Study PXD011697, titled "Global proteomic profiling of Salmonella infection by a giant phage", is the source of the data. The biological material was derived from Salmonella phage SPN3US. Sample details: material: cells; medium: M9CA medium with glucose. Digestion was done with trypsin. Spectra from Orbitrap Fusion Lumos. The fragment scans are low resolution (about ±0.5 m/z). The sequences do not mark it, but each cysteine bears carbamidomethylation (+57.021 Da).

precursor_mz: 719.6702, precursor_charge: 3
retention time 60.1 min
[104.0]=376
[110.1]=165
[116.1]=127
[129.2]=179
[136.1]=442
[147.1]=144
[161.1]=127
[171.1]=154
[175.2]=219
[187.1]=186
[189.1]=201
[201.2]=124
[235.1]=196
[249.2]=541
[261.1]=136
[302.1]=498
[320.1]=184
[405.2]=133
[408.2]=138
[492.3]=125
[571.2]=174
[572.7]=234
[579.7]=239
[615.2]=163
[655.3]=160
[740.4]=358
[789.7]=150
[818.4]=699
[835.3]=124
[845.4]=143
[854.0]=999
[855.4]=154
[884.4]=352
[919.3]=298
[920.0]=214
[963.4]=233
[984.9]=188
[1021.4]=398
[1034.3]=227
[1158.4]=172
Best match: STMMAGVSYAHHTQYGFLR (99%)
Molecular formula: C95H141N27O27S2
Explained intensity: 65%
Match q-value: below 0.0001
Precursor neutral mass: 2155.989 Da
Interpreted peaks:
[104.0]=376 "immonium M"
[110.1]=165 "immonium H"
[116.1]=127 "?"
[129.2]=179 "?"
[136.1]=442 "immonium Y"
[147.1]=144 "?"
[161.1]=127 "a2"
[171.1]=154 "b2-H2O"
[175.2]=219 "y1"
[187.1]=186 "?"
[189.1]=201 "b2"
[201.2]=124 "?"
[235.1]=196 "?"
[249.2]=541 "?"
[261.1]=136 "?"
[302.1]=498 "b3-H2O"
[320.1]=184 "b3"
[405.2]=133 "?"
[408.2]=138 "?"
[492.3]=125 "y4"
[571.2]=174 "?"
[572.7]=234 "?"
[579.7]=239 "y9 2+"
[615.2]=163 "y10 2+"
[655.3]=160 "y5"
[740.4]=358 "y12 2+"
[789.7]=150 "?"
[818.4]=699 "y14 2+"
[835.3]=124 "?"
[845.4]=143 "?"
[854.0]=999 "y15 2+"
[855.4]=154 "?"
[884.4]=352 "y7"
[919.3]=298 "y16 2+"
[920.0]=214 "?"
[963.4]=233 "?"
[984.9]=188 "y17 2+"
[1021.4]=398 "y8"
[1034.3]=227 "?"
[1158.4]=172 "y9"